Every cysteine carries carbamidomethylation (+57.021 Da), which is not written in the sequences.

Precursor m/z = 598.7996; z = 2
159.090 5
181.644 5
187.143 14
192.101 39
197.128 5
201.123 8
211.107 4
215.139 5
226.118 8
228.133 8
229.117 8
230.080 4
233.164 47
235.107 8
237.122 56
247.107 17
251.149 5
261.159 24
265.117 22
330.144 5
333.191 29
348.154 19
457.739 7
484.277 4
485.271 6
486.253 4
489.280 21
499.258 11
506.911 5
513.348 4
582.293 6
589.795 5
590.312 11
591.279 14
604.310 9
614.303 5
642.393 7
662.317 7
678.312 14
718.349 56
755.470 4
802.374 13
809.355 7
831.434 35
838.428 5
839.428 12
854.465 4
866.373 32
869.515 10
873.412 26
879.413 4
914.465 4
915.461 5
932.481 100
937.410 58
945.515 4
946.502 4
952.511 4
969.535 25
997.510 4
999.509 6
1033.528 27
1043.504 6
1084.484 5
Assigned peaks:
333.191,y2 +WK
489.280,y4 +GV
604.310,y5 +D
718.349,y6 +N
831.434,y7 +I
932.481,y8 +T
1033.528,y9 +T
265.117,b2 +YT
914.465,y8-H2O
915.461,y8-NH3
457.739,y8-H2O++
247.107,b2-H2O
348.154,b3-H2O
237.122,a2
589.795,p-H2O++
187.143,int. TI-CO
197.128,int. TI-H2O
215.139,int. TI
228.133,int. IN
159.090,Imm-W
Top hit: YTTINDGVWK
Estimated confidence: 99%
PTMs: none | Theoretical neutral mass: 1195.5873 Da | Mass error: -2.2 ppm | Intensity explained: 47% | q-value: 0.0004 | From protein: Lipid droplet phospholipase 1 (LPL1, Q08448) | Position in protein: 368-377 | Species: Saccharomyces cerevisiae

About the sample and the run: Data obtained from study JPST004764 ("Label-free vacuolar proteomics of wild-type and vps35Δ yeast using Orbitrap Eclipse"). The origin of the sample is Saccharomyces cerevisiae. Recorded for this sample: strain: BY4741; material: isolated vacuoles; genotype: vps35 deletion; time: stationary phase. Enzyme used for proteolysis: trypsin. The instrument was Orbitrap Eclipse, and the fragmentation method was HCD.